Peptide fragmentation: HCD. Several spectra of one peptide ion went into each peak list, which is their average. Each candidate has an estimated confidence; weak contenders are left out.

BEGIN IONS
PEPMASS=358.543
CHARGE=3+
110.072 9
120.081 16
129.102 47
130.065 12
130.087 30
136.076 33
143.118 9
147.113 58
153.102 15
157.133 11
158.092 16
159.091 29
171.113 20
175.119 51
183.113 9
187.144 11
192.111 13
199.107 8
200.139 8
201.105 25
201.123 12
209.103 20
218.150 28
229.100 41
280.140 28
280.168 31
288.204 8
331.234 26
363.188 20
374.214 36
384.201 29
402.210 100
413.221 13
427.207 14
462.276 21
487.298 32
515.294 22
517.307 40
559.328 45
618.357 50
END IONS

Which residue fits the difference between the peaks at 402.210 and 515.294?
Taking the difference yields 113.084, in agreement with leucine or isoleucine (L/I), residue mass 113.084.

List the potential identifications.
RGSTLPMLAK [99%]

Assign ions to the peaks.
m/z 129.102: y1-H2O
m/z 130.087: y1-NH3
m/z 147.113: y1
m/z 200.139: y2-H2O
m/z 201.105: internal PM-CO
m/z 201.123: y2-NH3
m/z 218.150: y2
m/z 229.100: internal PM
m/z 280.168: y5^2
m/z 331.234: y3
m/z 374.214: a4
m/z 384.201: b4-H2O
m/z 402.210: b4
m/z 413.221: internal PMLA
m/z 462.276: y4
m/z 487.298: a5
m/z 515.294: b5
m/z 559.328: y5

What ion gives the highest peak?
m/z 402.210 is identified as b4, representing the first 4 residues (RGST), charge 1+.